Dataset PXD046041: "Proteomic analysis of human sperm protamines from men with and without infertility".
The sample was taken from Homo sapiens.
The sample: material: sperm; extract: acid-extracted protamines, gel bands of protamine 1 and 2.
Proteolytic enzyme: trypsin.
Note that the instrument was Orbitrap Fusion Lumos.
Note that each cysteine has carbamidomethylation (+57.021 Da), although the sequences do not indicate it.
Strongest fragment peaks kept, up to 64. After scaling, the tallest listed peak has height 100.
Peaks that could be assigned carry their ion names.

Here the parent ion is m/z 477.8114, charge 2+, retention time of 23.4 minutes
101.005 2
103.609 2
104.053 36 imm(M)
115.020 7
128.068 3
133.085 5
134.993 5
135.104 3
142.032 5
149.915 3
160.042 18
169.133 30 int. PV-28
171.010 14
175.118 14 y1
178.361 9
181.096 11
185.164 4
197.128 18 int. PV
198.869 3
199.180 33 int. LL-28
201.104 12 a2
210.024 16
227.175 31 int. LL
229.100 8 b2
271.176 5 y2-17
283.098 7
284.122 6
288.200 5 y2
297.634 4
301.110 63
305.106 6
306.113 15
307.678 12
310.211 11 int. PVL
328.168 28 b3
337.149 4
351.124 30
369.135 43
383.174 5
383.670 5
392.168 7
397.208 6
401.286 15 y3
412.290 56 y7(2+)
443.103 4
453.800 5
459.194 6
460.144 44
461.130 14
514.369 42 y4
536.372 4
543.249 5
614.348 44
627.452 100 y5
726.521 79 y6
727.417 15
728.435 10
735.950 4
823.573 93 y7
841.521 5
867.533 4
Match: MPVLLLLR
ID confidence: 99%
Modifications: none
Formula: C45H83N11O9S
Calculated monoisotopic mass: 953.6096 Da
Error: -1.4 ppm
Explained intensity: 56%
Cleavages seen: 7 of 7
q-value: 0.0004
Taxon: Homo sapiens
Precursor neutral mass: 953.608 Da
Order taken from the database: none